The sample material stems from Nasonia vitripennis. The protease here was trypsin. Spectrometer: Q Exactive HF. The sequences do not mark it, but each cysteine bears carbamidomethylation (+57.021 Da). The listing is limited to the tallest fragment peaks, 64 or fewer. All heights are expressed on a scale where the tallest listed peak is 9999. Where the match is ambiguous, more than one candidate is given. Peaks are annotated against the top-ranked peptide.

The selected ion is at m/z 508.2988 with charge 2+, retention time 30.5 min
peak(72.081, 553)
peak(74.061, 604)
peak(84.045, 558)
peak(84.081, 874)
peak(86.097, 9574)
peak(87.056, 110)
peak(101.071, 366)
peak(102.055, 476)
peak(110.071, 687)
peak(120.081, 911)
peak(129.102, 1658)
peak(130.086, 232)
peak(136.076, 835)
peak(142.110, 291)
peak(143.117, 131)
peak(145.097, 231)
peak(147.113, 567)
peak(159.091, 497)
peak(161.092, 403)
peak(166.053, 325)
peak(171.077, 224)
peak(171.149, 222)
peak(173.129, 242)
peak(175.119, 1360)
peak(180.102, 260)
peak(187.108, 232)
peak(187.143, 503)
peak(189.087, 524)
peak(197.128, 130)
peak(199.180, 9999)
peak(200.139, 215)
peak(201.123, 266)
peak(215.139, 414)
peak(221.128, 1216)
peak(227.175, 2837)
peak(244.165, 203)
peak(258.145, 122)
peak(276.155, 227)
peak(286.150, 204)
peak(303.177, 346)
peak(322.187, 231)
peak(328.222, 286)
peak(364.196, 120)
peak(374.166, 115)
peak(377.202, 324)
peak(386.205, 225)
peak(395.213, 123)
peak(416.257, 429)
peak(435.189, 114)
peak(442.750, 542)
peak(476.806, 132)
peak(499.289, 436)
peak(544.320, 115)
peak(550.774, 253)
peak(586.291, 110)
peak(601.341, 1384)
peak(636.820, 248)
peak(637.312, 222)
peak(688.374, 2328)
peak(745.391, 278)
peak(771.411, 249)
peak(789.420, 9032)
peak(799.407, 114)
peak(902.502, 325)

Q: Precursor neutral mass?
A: Using (m/z − 1.00728) × 2, the mass is 1014.583 Da.

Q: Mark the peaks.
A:
y1 +R 175.119
y2 +Q 303.177
y3 +L 416.257
y4 +Q 544.320
y5 +G 601.341
y6 +S 688.374
y7 +T 789.420
y7(2+) 395.213
y8 +I 902.502
b2 +LI 227.175
b3 +T 328.222
y2-NH3 286.150
y7-H2O 771.411
y7-H2O(2+) 386.205
y8-H2O(2+) 442.750
a2 199.180
parent-H2O(2+) 499.289
internal TS-CO 161.092
internal TS-H2O 171.077
internal IT-CO 187.143
internal TS 189.087
internal IT-H2O 197.128
internal IT 215.139
internal TSGQ 374.166
immonium T 74.061
immonium Q-NH3 84.045
immonium L/I 86.097
immonium Q 101.071

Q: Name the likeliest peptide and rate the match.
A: LITSGQLQR
Probability correct: 0.99

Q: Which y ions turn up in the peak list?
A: y1, y2, y3, y4, y5, y6, y7 and y8.

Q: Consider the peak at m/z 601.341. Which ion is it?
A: The m/z 601.341 peak is y5, meaning the last 5 residues (GQLQR), charge 1+.